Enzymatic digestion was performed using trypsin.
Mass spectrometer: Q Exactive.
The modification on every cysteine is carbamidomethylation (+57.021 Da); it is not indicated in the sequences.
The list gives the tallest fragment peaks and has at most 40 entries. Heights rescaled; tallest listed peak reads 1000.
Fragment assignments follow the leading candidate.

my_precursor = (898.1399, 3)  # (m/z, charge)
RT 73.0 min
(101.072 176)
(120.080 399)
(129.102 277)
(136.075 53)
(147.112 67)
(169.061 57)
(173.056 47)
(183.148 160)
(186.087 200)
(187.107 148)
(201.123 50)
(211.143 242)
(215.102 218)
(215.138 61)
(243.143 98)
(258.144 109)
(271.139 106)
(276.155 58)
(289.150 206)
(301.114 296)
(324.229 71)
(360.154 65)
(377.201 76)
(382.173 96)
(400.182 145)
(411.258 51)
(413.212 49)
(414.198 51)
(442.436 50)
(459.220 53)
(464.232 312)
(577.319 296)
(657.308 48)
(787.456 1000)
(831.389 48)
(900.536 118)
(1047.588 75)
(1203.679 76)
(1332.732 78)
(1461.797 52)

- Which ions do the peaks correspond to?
  101.072: imm Q
120.080: imm F
129.102: y1-H2O
147.112: y1
173.056: int. DG
183.148: int. LP-CO
186.087: int. GQ
187.107: a2
201.123: int. TV
211.143: int. LP
215.102: b2
243.143: int. NK
258.144: y2-H2O
276.155: y2
301.114: int. DGQ
324.229: int. LPI
377.201: y3
382.173: b4-H2O
400.182: b4
411.258: int. PILS
414.198: int. DGQI
464.232: y4
577.319: y5
787.456: y7
900.536: y8
1047.588: y9
1203.679: y11
1332.732: y12
1461.797: y13

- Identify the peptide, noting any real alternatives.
  VDGQIEFTVNKEEGVFLPILSTEK
Confidence: 99%
Runners-up: none

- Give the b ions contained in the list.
  b2 and b4.

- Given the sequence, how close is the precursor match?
  Error in ppm: -1.1 (calculated m/z 898.1408).

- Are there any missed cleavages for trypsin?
  The chain stayed uncut after K11, which makes 1.